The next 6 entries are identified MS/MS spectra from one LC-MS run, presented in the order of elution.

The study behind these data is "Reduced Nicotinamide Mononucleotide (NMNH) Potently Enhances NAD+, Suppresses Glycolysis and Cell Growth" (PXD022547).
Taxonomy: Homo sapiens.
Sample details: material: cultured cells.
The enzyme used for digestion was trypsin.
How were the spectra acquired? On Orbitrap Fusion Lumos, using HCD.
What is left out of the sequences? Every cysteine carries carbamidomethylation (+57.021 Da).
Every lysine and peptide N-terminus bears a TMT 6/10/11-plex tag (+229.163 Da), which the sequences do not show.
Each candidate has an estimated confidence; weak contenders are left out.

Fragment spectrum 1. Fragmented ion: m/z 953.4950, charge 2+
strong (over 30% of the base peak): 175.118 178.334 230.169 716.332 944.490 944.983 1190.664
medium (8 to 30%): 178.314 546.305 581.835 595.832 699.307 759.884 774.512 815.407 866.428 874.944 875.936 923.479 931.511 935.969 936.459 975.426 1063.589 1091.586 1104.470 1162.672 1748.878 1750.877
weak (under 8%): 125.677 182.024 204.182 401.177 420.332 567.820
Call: GTGKECVPNSNER, secure
Modifications: only the fixed ones | Precursor mass error: -1.3 ppm | Order not fixed by the main ion series: G1-T2, G3-K4, P8-E12
Marked peaks: y1 175.118, y6 716.332, y7 815.407, y8 975.426, y9 1104.470, y11^2 759.884, b6 1091.586, b6^2 546.305, b7 1190.664, b7^2 595.832, b12^2 866.428, y3-17 401.177, y6-17 699.307, a6 1063.589, parent-18^2 944.490, parent-17^2 944.983, cleaved tag 230.169

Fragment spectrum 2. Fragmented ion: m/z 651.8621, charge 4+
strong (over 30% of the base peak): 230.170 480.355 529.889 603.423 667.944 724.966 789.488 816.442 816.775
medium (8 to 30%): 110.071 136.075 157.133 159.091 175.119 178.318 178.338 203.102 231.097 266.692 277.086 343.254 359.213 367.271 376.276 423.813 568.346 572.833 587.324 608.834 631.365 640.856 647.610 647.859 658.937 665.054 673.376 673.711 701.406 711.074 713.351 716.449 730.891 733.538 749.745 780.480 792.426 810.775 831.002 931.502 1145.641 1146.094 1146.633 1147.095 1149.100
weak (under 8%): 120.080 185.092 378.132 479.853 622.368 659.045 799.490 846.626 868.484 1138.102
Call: EIDKAEGKFWTHWNR, probable
Modifications: only the fixed ones | Precursor mass error: -0.9 ppm | Order not fixed by the main ion series: I2-D3, K4-E6, G7-W10, H12-N14
Marked peaks: y1 175.119, y5 713.351, y9^2 730.891, y12^3 673.376, b1 359.213, b3 587.324, b6^2 572.833, b10^3 631.365, b11^3 665.054, b14^3 810.775, parent-17^4 647.610, H immonium 110.071, F immonium 120.080, W immonium 159.091, cleaved tag 230.170, parent-17^4 iso1 647.859, y12^3 iso1 673.711

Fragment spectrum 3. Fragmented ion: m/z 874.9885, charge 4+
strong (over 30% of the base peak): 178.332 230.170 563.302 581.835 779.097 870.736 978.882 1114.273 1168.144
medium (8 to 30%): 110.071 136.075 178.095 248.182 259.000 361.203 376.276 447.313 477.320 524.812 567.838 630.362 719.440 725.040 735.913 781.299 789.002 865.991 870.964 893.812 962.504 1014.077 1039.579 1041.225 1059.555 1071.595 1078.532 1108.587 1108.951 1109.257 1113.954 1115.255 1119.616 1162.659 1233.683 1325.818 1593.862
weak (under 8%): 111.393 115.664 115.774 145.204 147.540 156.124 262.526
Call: FADQKNPPNQSSNERPPSLLVIETK, probable
Modifications: only the fixed ones | Precursor mass error: -1.3 ppm | Order not fixed by the main ion series: F1-D3, Q4-K5, P8-N9, Q10-R15, P16-L20, V21-E23
Marked peaks: y1 376.276, y2 477.320, y10 1325.818, y16^2 1014.077, y18^2 1119.616, y19^2 1168.144, y19^3 779.097, y22^3 978.882, b3 563.302, b5^2 524.812, b6 1162.659, b6^2 581.835, b7^2 630.362, b9^2 735.913, b20^3 893.812, b24^3 1041.225, parent-17^4 870.736, cleaved tag 230.170

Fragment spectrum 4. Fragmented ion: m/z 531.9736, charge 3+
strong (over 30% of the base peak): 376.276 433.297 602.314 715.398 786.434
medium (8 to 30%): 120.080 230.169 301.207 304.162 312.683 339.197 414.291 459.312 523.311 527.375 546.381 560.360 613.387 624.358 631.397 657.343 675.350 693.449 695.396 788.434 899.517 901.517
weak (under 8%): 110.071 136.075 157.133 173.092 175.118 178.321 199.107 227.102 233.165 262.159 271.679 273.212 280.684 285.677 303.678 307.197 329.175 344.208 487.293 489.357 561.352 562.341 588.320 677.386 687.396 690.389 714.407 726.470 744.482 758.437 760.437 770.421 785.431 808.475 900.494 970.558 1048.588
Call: AWDIAIATM(ox)K, secure
Modifications: oxidation on M9 | Precursor mass error: -0.8 ppm | Order not fixed by the main ion series: W2-D3
Marked peaks: y1 376.276, y2 523.311, y2^2 262.159, y3 624.358, y3^2 312.683, y4 695.396, y5 808.475, b1 301.207, b3 602.314, b4 715.398, b5 786.434, b6 899.517, b7 970.558, y2-64 459.312, y3-64 560.360, y3-64^2 280.684, y3-18^2 303.678, y4-64 631.397, y4-18 677.386, y4-18^2 339.197, y5-64 744.482, a1 273.212, a5 758.437, internal-AT 173.092, cleaved tag 230.169

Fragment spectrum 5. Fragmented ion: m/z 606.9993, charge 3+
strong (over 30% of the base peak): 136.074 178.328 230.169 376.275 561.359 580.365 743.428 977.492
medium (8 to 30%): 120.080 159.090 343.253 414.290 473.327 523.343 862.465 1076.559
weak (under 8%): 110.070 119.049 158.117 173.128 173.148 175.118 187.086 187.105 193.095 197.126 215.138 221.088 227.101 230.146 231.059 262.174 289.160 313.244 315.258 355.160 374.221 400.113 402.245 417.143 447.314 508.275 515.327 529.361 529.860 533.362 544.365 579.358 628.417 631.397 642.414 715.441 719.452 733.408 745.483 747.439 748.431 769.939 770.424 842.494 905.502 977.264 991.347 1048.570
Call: IAFWDDVYGFK, secure
Modifications: only the fixed ones | Precursor mass error: +0.1 ppm | Order not fixed by the main ion series: none
Marked peaks: y1 376.275, y2 523.343, y2^2 262.174, y3 580.365, y4 743.428, y5 842.494, b1 343.253, b2 414.290, b3 561.359, b4 747.439, b5 862.465, b6 977.492, b7 1076.559, a1 315.258, a3 533.362, a7 1048.570, internal-DD 231.059, F immonium 120.080, Y immonium 136.074, W immonium 159.090, cleaved tag 230.169

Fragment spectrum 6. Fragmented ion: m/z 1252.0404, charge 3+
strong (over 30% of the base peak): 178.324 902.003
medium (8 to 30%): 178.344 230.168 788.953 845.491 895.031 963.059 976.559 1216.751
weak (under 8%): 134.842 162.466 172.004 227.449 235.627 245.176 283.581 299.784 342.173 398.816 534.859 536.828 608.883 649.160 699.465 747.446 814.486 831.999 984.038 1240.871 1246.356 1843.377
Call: LGSLVDEFKELVYPPDYNPEGKVTK, probable
Modifications: only the fixed ones | Precursor mass error: -1.6 ppm | Order not fixed by the main ion series: L1-V5, E7-E10, P14-D16, Y17-N18, P19-K25
Marked peaks: y7 1216.751, y7^2 608.883, y9^2 747.446, y12^2 902.003, b5 699.465, b6 814.486, b10^2 788.953, b11^2 845.491, b12^2 895.031, b13^2 976.559, parent-17^3 1246.356, cleaved tag 230.168